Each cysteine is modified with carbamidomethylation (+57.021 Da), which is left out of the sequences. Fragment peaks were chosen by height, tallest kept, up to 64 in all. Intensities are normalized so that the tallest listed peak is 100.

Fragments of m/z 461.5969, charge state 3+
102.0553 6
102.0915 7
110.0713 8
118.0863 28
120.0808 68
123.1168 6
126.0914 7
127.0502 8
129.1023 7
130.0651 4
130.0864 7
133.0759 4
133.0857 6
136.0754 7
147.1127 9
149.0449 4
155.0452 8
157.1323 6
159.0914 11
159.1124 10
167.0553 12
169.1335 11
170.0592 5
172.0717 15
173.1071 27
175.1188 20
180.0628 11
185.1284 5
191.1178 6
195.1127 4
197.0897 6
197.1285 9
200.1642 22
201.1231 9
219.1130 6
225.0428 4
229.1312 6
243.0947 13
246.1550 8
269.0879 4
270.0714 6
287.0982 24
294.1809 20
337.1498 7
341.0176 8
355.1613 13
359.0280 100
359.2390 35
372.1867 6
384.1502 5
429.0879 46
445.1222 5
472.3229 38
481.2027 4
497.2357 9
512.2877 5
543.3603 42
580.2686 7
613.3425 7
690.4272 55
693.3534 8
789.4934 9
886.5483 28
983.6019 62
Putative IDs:
  GNDIPPVFAIIAR, 50%
  GNDLPPVFAIIAR, 50%
Leucine and isoleucine cannot be told apart here.
Precursor neutral mass: 1381.769 Da
Fragment annotation (top candidate):
y1 175.1188
y2 246.1550
y3 359.2390
y4 472.3229
y5 543.3603
y6 690.4272
y7 789.4934
y8 886.5483
y9 983.6019
b2 172.0717
b3 287.0982
b5 497.2357
b7 693.3534
y2-NH3 229.1312
b2-NH3 155.0452
b3-H2O 269.0879
b3-NH3 270.0714
internal AI-CO 157.1323
internal PV-CO 169.1335
internal AI 185.1284
internal FA-CO 191.1178
internal PP 195.1127
internal PV 197.1285
internal FA 219.1130
internal PPV 294.1809
internal PPVFA 512.2877
imm F 120.0808

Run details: This sample is of Danio rerio origin. The study tests how loss of Opa1, the gene behind autosomal optic atrophy, affects mitochondrial proteins in vivo, using zebrafish opa1 crispant larvae. Heads of opa1 crispant and buffer-injected control larvae at about 123 hours post fertilisation were compared by label-free proteomics. The sample: material: larval heads. For digestion, trypsin was used. Acquisition instrument: Q Exactive. The peak lists were processed by MaxQuant, which moves fragments of known charge to their 1+ m/z.